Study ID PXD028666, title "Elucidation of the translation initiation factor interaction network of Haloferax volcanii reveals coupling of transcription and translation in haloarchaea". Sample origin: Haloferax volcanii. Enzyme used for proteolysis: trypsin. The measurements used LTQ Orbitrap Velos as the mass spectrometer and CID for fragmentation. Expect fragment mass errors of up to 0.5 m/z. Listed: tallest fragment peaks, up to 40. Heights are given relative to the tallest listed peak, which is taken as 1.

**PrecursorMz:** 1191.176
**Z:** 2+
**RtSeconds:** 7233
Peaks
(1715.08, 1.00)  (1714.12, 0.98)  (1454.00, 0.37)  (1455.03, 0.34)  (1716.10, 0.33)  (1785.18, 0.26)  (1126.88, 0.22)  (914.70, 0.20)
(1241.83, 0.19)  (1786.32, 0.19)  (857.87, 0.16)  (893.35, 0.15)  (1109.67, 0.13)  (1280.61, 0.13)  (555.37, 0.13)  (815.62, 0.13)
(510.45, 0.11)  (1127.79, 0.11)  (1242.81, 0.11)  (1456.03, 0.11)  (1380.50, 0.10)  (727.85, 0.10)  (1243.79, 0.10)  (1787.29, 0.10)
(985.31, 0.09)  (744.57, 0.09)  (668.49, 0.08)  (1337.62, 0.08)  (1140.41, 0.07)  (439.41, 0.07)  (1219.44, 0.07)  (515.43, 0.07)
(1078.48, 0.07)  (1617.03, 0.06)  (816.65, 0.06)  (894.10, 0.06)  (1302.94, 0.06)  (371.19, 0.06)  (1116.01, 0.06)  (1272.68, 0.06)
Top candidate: LIGEALAPYPDDLVVATKGGLLR
Probability: 0.99
Monoisotopic mass: 2380.3366 Da; Cleavages seen: 12 of 22; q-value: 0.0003; Order taken from the database: G3-E4, A5-L6, P10-D11, L13-V14, T17-K18, G19-R23
Fragment matches:
515.43  y5+
668.49  b7+
727.85  y14++
744.57  y7+
815.62  y8+
816.65  y8+ 13C
857.87  y16++
893.35  y17++
914.70  y9+
985.31  y19++
1078.48  y21++
1126.88  y11+
1127.79  y11+ 13C
1241.83  y12+
1242.81  y12+ 13C
1454.00  y14+
1455.03  y14+ 13C
1617.03  y15+
1714.12  y16+
1715.08  y16+ 13C
1785.18  y17+
1786.32  y17+ 13C